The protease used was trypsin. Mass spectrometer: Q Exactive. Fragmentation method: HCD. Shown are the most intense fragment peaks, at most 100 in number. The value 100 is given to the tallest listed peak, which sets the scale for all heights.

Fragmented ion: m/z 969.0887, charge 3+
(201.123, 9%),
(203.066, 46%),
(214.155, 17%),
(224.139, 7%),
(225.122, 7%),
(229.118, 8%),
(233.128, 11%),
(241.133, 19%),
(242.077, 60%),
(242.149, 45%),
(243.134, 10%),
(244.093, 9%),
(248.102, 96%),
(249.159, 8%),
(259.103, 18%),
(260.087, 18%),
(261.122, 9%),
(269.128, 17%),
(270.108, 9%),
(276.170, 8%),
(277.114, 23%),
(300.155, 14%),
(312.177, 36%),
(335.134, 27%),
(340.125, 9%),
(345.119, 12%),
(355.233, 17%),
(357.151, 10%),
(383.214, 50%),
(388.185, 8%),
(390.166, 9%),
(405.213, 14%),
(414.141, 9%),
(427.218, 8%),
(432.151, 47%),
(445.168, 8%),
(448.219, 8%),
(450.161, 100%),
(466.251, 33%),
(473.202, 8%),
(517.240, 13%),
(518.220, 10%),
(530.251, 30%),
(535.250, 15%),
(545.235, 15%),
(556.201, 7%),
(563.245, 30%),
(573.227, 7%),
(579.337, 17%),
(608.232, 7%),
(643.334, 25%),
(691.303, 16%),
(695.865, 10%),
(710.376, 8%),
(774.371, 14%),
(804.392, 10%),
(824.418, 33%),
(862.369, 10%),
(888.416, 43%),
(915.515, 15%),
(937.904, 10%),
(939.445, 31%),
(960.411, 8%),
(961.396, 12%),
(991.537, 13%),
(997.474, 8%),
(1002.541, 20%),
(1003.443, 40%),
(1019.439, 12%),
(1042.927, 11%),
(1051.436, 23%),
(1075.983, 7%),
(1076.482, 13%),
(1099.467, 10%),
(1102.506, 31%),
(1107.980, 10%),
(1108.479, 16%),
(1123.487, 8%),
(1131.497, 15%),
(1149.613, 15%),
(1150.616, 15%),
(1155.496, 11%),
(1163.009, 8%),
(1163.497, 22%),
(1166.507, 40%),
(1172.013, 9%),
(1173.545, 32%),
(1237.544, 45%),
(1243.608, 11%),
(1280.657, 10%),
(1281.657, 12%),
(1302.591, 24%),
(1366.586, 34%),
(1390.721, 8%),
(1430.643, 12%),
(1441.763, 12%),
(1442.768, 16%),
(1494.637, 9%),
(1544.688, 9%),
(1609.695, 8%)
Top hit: DSGW(kyn)IQLYSENNQEAYDNMLM(ox)AHR
Assignment confidence: 0.90
Mods: oxidation to kynurenine on W4 and oxidation on M21
Molecular formula: C122H181N35O44S2
Theoretical neutral mass: 2904.2443 Da
Precursor error: -0.0 ppm
Share of listed intensity explained: 72%
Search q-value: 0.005
From protein: Pyruvate flavodoxin/ferredoxin oxidoreductase domain protein (Cthe_2392, A3DI15)
Peak identities:
b4+: 450.161
int(GW(kyn)): 248.102
b3-H2O+: 242.077
y3+: 383.214
b4-H2O+: 432.151
b2+: 203.066
y10+: 1237.544
int(IQ): 242.149
y7+: 888.416
y9+: 1166.507
y8+: 1003.443
y2+: 312.177
y11+: 1366.586
y7-CH4SO+: 824.418
y4-CH4SO+: 466.251
y10-CH4SO+: 1173.545
y9-CH4SO+: 1102.506
y8-CH4SO+: 939.445
y4+: 530.251
b5+: 563.245
int(SGW(kyn)): 335.134
y5+: 643.334
y11-CH4SO+: 1302.591
y17++: 1051.436
y19-NH3++: 1163.497
b3+: 260.087
y5-CH4SO+: 579.337
int(IQL): 355.233
int(IQ-CO): 214.155
y18++ isotope: 1108.479
b6+: 691.303
b5-H2O+: 545.235
a5+: 535.250
int(QLY): 405.213
y6+: 774.371
y18-CH4SO++ isotope: 1076.482
y12-CH4SO+: 1430.643
y16-NH3++: 961.396
y17-CH4SO++: 1019.439
y17-NH3++: 1042.927
y18++: 1107.980
int(NNQ): 357.151
b7+: 804.392
y18-NH3++: 1099.467
y12+: 1494.637
y13-CH4SO+: 1544.688
y19++: 1172.013
int(EN): 244.093
int(SGW(kyn)I): 448.219
int(SENN): 445.168
y6-CH4SO+: 710.376
y19-H2O++: 1163.009
y18-CH4SO++: 1075.983